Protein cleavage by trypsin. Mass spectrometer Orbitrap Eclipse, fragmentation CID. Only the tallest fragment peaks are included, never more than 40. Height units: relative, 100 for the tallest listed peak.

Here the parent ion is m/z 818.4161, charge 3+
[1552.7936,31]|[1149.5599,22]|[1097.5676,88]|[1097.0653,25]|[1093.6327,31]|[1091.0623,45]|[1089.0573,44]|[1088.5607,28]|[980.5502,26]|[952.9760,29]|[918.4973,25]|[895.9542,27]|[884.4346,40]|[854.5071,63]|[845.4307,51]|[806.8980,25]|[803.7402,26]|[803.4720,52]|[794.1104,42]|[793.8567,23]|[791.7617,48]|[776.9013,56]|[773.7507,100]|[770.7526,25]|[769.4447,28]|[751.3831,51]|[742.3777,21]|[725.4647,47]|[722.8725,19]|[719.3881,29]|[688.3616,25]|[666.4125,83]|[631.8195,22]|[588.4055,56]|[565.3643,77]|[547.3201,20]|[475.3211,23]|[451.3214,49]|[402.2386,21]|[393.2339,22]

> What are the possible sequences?
(tmtpro)-GLLHEGS(ph)LSQEDHTNK(tmtpro) [very strong, 99%]

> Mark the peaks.
451.3214 [y1+ +K(tmtpro)], 565.3643 [y2+ +N], 666.4125 [y3+ +T], 803.4720 [y4+ +H], 402.2386 [y4++], 918.4973 [y5+ +D], 631.8195 [y8++ +SQE], 688.3616 [y9++ +L], 475.3211 [b2+ +(tmtpro)-GL], 588.4055 [b3+ +L], 725.4647 [b4+ +H], 854.5071 [b5+ +E], 393.2339 [y4-H2O++], 722.8725 [y10-H3PO4++], 751.3831 [y11-H3PO4++], 884.4346 [y13-H3PO4++], 980.5502 [b7-H3PO4+], 1093.6327 [b8-H3PO4+], 547.3201 [b8-H3PO4++], 719.3881 [b11-H3PO4++], 1552.7936 [b12-H3PO4+], 776.9013 [b12-H3PO4++], 845.4307 [b13-H3PO4++], 895.9542 [b14-H3PO4++], 952.9760 [b15-H3PO4++]

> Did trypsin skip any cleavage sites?
Missed sites: 0.

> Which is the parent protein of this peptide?
Uncharacterized protein (PF3D7_1138700, Q8IHX8), residues 1412 to 1427.

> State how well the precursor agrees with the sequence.
Computed m/z 818.4154, giving +0.8 ppm error.

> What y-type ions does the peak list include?
y1, y2, y3, y4, y5, y8 and y9.